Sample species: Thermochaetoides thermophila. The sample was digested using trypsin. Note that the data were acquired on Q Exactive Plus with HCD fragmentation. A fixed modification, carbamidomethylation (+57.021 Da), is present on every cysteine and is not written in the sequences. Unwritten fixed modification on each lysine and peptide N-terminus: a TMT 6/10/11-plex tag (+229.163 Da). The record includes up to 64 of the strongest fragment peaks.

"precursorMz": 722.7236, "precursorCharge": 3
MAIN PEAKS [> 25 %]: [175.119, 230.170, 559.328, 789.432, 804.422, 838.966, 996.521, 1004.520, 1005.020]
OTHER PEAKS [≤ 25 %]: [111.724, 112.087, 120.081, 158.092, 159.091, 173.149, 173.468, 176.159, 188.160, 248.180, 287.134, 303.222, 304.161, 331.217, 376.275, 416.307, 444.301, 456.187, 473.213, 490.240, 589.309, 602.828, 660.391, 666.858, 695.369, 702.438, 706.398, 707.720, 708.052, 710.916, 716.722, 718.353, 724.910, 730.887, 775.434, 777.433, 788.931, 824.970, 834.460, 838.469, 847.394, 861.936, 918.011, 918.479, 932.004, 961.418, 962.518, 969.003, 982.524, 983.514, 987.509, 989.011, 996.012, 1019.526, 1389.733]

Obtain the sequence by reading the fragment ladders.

The precursor, m/z 722.7236 with charge state 3+, has neutral mass 2165.149 Da.

y ladder, read from the C-terminal end, beginning with water plus a proton (19.018):
y1 175.119: +156.101 = R
y2 304.161: +129.042 = E
y3 490.240: +186.079 = W
y4 589.309: +99.069 = V
y5 718.353: +129.044 = E
y6 847.394: +129.041 = E
y? 1389.733: +542.339 = an open gap
Step from the last y ion to MH+: 776.42 = an open gap

We read the b series from the N-terminus, starting from a proton (1.007):
b1 331.217: +330.210 = T with the terminal +229.16
b2 444.301: +113.084 = L/I
b3 559.328: +115.027 = D
b4 706.398: +147.070 = F
b5 777.433: +71.035 = A
b6 834.460: +57.027 = G
b7 962.518: +128.058 = Q

The complement of y 847.394 lies 357.25 from b 962.518: K(+229.16)

It matches TIDFAGQKEEVWER, which is 2165.152 Da by calculation. These steps cannot tell L from I.

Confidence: 0.99
Fragment annotation:
* 112.087 = imm(R-NH3)
* 120.081 = imm(F)
* 158.092 = y1-NH3
* 159.091 = imm(W)
* 175.119 = y1
* 230.170 = tag ion
* 287.134 = y2-NH3
* 303.222 = a1
* 304.161 = y2
* 331.217 = b1
* 416.307 = a2
* 444.301 = b2
* 473.213 = y3-NH3
* 490.240 = y3
* 559.328 = b3
* 589.309 = y4
* 602.828 = y7 2+
* 660.391 = b8 2+
* 666.858 = y8 2+
* 695.369 = y9 2+
* 706.398 = b4
* 716.722 = precursor-H2O 3+
* 718.353 = y5
* 724.910 = b9 2+
* 730.887 = y10 2+
* 777.433 = b5
* 789.432 = b10 2+
* 804.422 = y11 2+
* 834.460 = b6
* 838.966 = b11 2+
* 847.394 = y6
* 861.936 = y12 2+
* 918.479 = y13 2+
* 932.004 = b12 2+
* 962.518 = b7
* 996.521 = b13 2+
* 1389.733 = y9